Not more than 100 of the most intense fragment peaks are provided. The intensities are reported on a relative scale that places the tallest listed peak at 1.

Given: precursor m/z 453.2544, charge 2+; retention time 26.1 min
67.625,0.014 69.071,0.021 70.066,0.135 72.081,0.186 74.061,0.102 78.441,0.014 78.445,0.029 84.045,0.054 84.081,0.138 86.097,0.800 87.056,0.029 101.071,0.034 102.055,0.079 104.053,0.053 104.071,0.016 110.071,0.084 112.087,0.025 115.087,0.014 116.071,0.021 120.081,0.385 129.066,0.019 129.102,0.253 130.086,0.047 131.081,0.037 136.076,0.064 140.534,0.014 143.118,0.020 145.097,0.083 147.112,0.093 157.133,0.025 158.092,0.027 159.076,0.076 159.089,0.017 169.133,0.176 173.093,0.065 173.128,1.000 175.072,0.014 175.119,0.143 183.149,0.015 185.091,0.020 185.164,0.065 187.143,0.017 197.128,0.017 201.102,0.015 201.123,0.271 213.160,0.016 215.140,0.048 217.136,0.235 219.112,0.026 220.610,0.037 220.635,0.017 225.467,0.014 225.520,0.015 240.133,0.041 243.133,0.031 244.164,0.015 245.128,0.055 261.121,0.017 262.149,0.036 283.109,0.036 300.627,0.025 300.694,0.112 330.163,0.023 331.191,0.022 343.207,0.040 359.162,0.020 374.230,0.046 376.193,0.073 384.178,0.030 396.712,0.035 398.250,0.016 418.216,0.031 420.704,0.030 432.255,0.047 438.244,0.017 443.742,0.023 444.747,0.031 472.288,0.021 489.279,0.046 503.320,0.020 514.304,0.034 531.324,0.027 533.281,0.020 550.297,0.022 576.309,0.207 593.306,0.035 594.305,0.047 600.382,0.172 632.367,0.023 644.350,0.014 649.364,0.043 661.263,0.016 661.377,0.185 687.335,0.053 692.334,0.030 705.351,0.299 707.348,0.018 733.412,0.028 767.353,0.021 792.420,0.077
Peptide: TATTVGISR (prob. 0.80); anything else (prob. 0.20)
Observed mass: 904.494 Da
Peak annotations:
mz,ion
72.081,imm(V)
74.061,a1
86.097,imm(L/I)
112.087,imm(R-NH3)
145.097,a2
158.092,y1-NH3
173.093,b2
175.119,y1
245.128,y2-NH3
262.149,y2
432.255,y4
444.747,p-NH3(2+)
514.304,y5-NH3
531.324,y5
632.367,y6
644.350,b7
733.412,y7
Likely interfering peptide: SLESINSR, charge 2, m/z 453.24; its peaks: b2 201.123, b3 330.163, y3 376.193, y4 489.279, y5 576.309, y6 705.351

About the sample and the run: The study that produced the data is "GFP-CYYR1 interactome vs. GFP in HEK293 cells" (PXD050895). This sample is of Homo sapiens origin. The sample: strain: HEK293; material: cell lysate; extract: GFP-Trap affinity pull-down. The proteins had been digested by trypsin. Precursors were fragmented using HCD; instrument: Q Exactive HF-X.